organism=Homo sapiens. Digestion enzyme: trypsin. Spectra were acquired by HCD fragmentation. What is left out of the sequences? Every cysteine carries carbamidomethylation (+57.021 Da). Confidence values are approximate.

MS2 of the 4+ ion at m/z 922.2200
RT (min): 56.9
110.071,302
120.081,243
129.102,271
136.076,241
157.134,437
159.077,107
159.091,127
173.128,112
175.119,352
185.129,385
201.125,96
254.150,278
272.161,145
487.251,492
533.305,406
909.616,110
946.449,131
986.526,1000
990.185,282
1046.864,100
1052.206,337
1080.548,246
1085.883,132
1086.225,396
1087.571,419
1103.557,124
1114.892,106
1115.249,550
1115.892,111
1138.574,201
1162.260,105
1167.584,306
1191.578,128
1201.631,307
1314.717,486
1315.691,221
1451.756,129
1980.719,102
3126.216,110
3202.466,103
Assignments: 175.119 -> y1 +R, 533.305 -> y5, 986.526 -> y9, 1087.571 -> y10 +T, 1314.717 -> y12 +NL, 1451.756 -> y13 +H, 990.185 -> y27^3, 1052.206 -> y28^3 +W, 1085.883 -> y29^3 +T, 1114.892 -> y30^3 +S, 1138.574 -> y31^3 +A, 1167.584 -> y32^3 +S, 185.129 -> b2 +LA, 272.161 -> b3 +S, 254.150 -> b3-H2O, 157.134 -> a2, 159.077 -> int(AS), 110.071 -> imm. H, 136.076 -> imm. Y, 159.091 -> imm. W, 1086.225 -> y29^3 iso1
Call: LASASTWSDGGSVRPSYWLVLHNLTPQIDGSTLR with an M+1 precursor
Certainty: favoured
Next best: LASASTWSDGGSVRPSYWLVLHN(deam)LTPQIDGSTLR [outside chance]
Species: Homo sapiens
Neutral mass: 3684.851 Da (M+1 peak)